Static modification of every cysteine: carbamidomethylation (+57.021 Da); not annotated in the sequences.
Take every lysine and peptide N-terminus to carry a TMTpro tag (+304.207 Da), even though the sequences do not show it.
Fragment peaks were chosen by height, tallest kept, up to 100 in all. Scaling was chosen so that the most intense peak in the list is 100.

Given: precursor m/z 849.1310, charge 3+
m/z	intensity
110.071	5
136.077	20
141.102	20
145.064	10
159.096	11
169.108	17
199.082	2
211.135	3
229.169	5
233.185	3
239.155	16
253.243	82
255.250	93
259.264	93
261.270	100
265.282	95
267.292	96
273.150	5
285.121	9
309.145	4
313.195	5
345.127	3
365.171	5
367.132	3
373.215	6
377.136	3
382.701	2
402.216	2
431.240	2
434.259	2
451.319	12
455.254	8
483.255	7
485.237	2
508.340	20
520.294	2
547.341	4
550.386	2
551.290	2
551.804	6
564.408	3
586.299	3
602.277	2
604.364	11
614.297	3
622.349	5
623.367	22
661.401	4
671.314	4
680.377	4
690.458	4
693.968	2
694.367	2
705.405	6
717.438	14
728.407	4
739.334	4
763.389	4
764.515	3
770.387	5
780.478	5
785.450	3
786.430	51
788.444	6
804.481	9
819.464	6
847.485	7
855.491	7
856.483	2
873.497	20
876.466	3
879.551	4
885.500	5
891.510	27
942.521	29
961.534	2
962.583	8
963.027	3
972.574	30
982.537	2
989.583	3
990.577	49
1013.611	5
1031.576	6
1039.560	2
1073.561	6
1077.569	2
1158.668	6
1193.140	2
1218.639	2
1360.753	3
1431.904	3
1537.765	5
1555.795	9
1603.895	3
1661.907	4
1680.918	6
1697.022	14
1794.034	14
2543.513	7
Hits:
1. ELGLSSVPASGGLMGVYDGK, 0.99
Modified residues: only the fixed ones | Formula: C100[13C]14H187N23[15N]4O35S | Precursor error: -1.7 ppm | Explained intensity: 27% | Bonds covered: 14 of 19 | Taxon: Cricetulus griseus
Peak labels:
mz,ion
451.319,y_1
508.340,y_2
623.367,y_3
786.430,y_4
885.500,y_5
942.521,y_6
1073.561,y_7
694.367,y_11²⁺
1555.795,y_13
434.259,b_1
547.341,b_2
604.364,b_3
804.481,b_5
891.510,b_6
990.577,b_7
1158.668,b_9
873.497,b_6-H2O
972.574,b_7-H2O
962.583,a_7
483.255,PASGGL internal
136.077,Imm-Y

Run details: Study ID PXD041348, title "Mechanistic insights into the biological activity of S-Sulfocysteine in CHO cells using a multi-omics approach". The sample was sourced from Cricetulus griseus. Recorded for this sample: run type: fraction series; strain: CHO-K1 GS; material: cells; extract: tryptic peptides, high pH reversed-phase fraction; fraction: fraction 3. Proteins were digested with trypsin. The instrument in this experiment was timsTOF Pro.